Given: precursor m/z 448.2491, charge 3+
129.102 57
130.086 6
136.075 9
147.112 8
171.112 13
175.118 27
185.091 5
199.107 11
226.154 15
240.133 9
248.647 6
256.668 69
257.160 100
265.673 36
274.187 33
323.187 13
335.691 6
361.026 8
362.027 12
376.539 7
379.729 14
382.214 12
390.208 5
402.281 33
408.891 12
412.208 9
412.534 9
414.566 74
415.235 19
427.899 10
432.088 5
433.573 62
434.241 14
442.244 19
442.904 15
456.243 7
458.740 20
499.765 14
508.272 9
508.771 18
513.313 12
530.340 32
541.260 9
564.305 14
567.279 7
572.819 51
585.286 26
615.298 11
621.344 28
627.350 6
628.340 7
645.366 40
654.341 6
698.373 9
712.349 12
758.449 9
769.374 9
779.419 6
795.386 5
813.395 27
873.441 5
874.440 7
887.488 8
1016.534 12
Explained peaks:
y(2)-NH3	257.160
y(10)^3+	414.566
y(9)^2+	572.819
y(5)	645.366
y(4)^2+	265.673
y(2)	274.187
y(3)	402.281
y(4)	530.340
y(10)^2+	621.344
b(7)	813.395
y(1)	175.118
b(5)	585.286
precursor-H2O^3+	442.244
y(8)^2+	508.771
int PK	226.154
y(6)^2+	379.729
y(8)-H2O^2+	499.765
y(9)-NH3^2+	564.305
y(5)^2+	323.187
a(2)	171.112
y(8)	1016.534
y(9)^3+	382.214
y(4)-NH3	513.313
int PKEEID	712.349
b(2)	199.107
b(6)	698.373
y(6)	758.449
y(7)	887.488
b(5)-H2O	567.279
b(4)	456.243
y(5)-NH3	628.340
y(5)-H2O	627.350
b(7)-H2O	795.386
Peptide matches: {"TPKEEIDQKVR": 0.99}
Mass error: +0.2 ppm | Share of listed intensity explained: 62% | Order taken from the database: none

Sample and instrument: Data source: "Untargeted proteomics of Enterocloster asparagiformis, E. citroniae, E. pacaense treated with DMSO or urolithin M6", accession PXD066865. Experimental condition: material: cell lysate; treatment: vehicle (DMSO); time: 4 h. The protein sample was treated with trypsin for digestion. Spectra from Orbitrap Fusion.